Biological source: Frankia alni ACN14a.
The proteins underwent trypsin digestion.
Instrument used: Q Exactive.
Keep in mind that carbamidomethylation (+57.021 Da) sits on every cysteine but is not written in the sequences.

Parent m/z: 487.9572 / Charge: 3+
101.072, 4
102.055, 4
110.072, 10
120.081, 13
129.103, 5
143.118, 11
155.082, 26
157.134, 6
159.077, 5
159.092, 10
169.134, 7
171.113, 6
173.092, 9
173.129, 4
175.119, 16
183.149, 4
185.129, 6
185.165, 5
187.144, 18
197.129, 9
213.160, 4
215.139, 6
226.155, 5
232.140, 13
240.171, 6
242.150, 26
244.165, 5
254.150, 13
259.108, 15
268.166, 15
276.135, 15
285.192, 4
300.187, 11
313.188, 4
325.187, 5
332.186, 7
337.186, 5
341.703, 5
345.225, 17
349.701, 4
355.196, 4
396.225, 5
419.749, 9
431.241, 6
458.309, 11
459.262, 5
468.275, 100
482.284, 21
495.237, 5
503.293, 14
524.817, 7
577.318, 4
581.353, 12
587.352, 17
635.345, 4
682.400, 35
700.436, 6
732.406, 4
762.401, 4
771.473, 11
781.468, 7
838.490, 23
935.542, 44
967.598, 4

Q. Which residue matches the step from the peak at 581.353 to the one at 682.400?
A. Gap of 101.047 observed, consistent with residue mass 101.048 for threonine (T).

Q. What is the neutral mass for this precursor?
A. Evaluating 3 × (m/z − 1.00728) gives 1460.850 Da.

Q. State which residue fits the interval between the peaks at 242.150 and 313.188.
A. Taking the difference yields 71.038, in agreement with alanine (A), residue mass 71.037.

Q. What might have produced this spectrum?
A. AGIATLPGVTVHLGR - confident

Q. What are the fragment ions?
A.
* 468.275 = y9^2
* 935.542 = y9
* 682.400 = y6
* 242.150 = b3
* 155.082 = PG internal
* 838.490 = y8
* 482.284 = y4
* 187.144 = TL-CO internal
* 345.225 = y3
* 175.119 = y1
* 268.166 = LPG internal
* 254.150 = PGV internal
* 232.140 = y2
* 581.353 = y5
* 143.118 = GI-CO internal
* 110.072 = H immonium
* 197.129 = TL-H2O internal
* 419.749 = y8^2
* 173.092 = AT internal
* 781.468 = y7
* 524.817 = y10^2
* 171.113 = GI internal
* 157.134 = IA-CO internal
* 185.129 = IA internal
* 215.139 = TL internal
* 341.703 = y6^2
* 396.225 = b5-H2O
* 355.196 = PGVT internal
* 101.072 = a2
* 285.192 = a4
* 313.188 = b4

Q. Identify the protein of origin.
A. 3-(3-hydroxy-phenyl)propionate hydroxylase, FAD/NAD(P)-binding (FRAAL2325, Q0RNB5), residues 135 to 149.

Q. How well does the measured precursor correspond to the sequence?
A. From the calculated m/z, 487.9561, an error of +2.3 ppm follows.

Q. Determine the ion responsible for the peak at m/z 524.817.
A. The annotation at m/z 524.817 is y10^2, which stands for the last 10 residues (LPGVTVHLGR), charge 2+.

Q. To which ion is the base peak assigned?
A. The identity of the m/z 468.275 peak is y9^2: the last 9 residues (PGVTVHLGR), charge 2+.